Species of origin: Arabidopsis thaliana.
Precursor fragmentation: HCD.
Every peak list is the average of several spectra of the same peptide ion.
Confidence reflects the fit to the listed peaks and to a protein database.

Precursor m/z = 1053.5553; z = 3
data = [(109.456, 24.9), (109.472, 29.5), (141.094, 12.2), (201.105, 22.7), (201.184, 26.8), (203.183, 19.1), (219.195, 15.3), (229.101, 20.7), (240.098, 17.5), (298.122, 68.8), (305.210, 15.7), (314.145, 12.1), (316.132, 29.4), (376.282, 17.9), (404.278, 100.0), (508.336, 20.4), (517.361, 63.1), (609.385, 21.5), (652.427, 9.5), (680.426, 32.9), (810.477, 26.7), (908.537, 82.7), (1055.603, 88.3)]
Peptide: [iTRAQ8plex]-VLYEVFPMSFLMEQAGGQAFTGK[iTRAQ8plex]
Conf.: 90%
Intensity explained: 78% | Protein match: Fructose-1,6-bisphosphatase, cytosolic (CYFBP, Q9MA79) | Organism: Arabidopsis thaliana | Residues whose order the peaks leave open: E4-V5, P7-F20, G22-K23
Marked peaks:
y2+	508.336
y3+	609.385
b1+	404.278
b2+	517.361
b3+	680.426
b5+	908.537
b6+	1055.603
a1+	376.282
a3+	652.427
internal PM-CO	201.105
internal PM	229.101
internal PMS-H2O	298.122
internal QAGG	314.145
internal PMS	316.132
cleaved tag	305.210